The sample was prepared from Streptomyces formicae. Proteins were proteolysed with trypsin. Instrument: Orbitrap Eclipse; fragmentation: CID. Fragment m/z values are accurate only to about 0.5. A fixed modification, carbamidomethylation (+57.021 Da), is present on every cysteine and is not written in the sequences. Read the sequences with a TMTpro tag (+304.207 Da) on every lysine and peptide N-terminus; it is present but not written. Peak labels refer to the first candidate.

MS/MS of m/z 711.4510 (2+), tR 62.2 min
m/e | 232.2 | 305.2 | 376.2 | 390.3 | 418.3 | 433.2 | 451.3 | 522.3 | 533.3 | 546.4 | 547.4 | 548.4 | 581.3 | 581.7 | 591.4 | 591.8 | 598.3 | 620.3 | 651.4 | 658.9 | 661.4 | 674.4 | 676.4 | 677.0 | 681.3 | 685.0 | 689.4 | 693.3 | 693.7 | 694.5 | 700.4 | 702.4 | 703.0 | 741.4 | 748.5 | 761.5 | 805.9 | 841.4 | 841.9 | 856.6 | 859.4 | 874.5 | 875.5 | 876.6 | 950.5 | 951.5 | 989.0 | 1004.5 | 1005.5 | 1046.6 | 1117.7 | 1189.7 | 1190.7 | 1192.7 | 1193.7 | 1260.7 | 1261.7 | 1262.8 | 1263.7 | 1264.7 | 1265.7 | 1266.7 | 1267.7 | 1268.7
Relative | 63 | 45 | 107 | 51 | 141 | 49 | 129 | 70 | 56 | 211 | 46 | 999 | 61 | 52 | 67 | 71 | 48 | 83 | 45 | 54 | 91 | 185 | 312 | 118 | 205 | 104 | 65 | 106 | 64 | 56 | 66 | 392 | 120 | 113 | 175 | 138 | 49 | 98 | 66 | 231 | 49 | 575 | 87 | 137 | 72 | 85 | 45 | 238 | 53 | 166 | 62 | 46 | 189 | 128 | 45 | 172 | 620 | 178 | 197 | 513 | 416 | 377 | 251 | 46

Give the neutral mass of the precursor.
Taking the proton mass 1.00728 off the m/z and then multiplying by 2 gives 1420.887 Da.

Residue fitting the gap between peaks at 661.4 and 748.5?
Taking the difference yields 87.1, in agreement with serine (S), residue mass 87.0.

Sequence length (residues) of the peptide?
The peptide is 8 residues long.

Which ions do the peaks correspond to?
376.2 = b1, 451.3 = y1, 546.4 = b3, 547.4 = b3 isotope, 548.4 = y2, 661.4 = y3, 674.4 = b4, 702.4 = precursor-H2O²⁺, 748.5 = y4, 761.5 = b5, 856.6 = b6-H2O, 874.5 = b6, 875.5 = b6 isotope, 876.6 = y5, 1046.6 = y7

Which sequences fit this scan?
AGIQSLPK, probability 99%

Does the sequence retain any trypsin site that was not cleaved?
Missed cleavages: none.

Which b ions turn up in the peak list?
b1, b3, b4, b5 and b6.

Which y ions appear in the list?
y1, y2, y3, y4, y5 and y7.